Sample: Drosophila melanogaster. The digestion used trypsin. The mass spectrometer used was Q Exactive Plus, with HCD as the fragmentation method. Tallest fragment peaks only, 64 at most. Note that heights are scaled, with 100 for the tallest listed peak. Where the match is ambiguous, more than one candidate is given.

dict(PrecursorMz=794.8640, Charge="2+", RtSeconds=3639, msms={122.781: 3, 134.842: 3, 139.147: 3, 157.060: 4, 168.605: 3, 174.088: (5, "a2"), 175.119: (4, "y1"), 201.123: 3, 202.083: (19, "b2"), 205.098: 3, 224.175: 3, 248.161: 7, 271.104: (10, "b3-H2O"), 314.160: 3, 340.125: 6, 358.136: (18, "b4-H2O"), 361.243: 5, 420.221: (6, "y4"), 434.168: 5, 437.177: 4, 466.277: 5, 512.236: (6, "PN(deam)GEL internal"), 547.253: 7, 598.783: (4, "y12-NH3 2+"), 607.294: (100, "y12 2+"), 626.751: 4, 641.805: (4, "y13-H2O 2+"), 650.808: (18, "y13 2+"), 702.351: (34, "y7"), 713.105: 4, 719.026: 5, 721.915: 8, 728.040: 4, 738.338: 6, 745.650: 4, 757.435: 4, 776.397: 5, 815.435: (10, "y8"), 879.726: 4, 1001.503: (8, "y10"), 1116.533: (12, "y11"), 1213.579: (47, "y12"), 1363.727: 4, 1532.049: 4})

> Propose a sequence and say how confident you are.
NSSSPN(deam)GELPNASSAR (99%)

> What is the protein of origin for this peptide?
Titin (clone 1.14, B7Z0I8), residues 2158 to 2173.